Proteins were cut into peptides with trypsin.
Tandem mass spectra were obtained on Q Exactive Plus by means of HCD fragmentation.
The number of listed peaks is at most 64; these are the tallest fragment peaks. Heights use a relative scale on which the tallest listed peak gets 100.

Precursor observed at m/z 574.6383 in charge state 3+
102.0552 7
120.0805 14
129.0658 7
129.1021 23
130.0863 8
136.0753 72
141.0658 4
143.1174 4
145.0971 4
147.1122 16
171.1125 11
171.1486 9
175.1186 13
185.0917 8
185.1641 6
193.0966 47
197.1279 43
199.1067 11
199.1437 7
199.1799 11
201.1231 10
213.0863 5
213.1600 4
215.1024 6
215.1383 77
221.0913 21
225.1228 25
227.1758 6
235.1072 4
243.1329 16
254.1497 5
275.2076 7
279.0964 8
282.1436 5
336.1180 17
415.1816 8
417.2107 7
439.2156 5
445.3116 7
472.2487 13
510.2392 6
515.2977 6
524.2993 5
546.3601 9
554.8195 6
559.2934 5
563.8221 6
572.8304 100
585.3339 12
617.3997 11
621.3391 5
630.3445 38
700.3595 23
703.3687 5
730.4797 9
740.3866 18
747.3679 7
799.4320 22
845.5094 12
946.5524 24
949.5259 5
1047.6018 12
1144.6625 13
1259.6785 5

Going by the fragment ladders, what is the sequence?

For precursor m/z 574.6383 and charge 3+: neutral mass 1720.893 Da.

The y ladder begins at 19.018 (water plus a proton) and is read from the C-terminus:
y1 147.1122: +128.0944 = K
y2 275.2076: +128.0954 = K
y4 445.3116: +170.1040 = a gap that may be A + V, or G + L/I (this step gives no order)
y5 546.3601: +101.0485 = T
y6 617.3997: +71.0396 = A
y7 730.4797: +113.0800 = L/I
y8 845.5094: +115.0297 = D
y9 946.5524: +101.0430 = T
y10 1047.6018: +101.0494 = T
y11 1144.6625: +97.0607 = P
y12 1259.6785: +115.0160 = D
Gap from the last y ion to MH+: 462.22 = a gap (residues unknown)

Sequence with mass gaps: <gap 462.22>DPTTDLAT<gap 170.1040>KK. I and L are not distinguished.

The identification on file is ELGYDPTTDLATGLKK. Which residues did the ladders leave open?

The gap of 462.22 is ELGY, calculated 462.211.
The gap of 170.1040 is GL, calculated 170.106.
The whole peptide comes to 1720.888 Da, against 1720.893 measured.

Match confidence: high
Peak annotations: y1 at 147.1122; y2 at 275.2076; y4 at 445.3116; y5 at 546.3601; y6 at 617.3997; y7 at 730.4797; y8 at 845.5094; y9 at 946.5524; y10 at 1047.6018; y10++ at 524.2993; y11 at 1144.6625; y11++ at 572.8304; y12 at 1259.6785; y12++ at 630.3445; y14++ at 740.3866; b2 at 243.1329; y1-H2O at 129.1021; y1-NH3 at 130.0863; y10-H2O++ at 515.2977; y11-H2O++ at 563.8221; y12-H2O++ at 621.3391; y13-NH3++ at 703.3687; b2-H2O at 225.1228; b3-H2O at 282.1436; a1 at 102.0552; a2 at 215.1383; LG-CO internal at 143.1174; LG internal at 171.1125; DP-CO internal at 185.0917; GY-CO internal at 193.0966; PT internal at 199.1067; DP internal at 213.0863; GY internal at 221.0913; YD internal at 279.0964; GYD internal at 336.1180; DPTT internal at 415.1816; imm Y at 136.0753